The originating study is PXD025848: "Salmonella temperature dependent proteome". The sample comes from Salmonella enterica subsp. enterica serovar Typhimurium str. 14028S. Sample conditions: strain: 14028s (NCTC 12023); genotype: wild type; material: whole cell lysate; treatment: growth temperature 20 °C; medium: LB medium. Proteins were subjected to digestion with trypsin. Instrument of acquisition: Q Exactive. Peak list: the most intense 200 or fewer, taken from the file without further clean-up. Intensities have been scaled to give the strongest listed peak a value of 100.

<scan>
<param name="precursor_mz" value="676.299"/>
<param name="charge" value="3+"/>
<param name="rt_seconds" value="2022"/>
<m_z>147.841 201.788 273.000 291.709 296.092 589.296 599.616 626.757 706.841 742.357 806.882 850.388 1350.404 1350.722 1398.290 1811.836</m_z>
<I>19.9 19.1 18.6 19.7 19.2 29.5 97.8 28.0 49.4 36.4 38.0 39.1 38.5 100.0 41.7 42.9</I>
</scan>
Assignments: [(706.841, "y13^2"), (742.357, "y14^2 +A"), (806.882, "y15^2 +E"), (850.388, "y16^2 +S"), (599.616, "y17^3 +P")]
Possible peptides:
- DDPSEAPESGDKPDSQPQK | toss-up
Precursor neutral mass: 2025.875 Da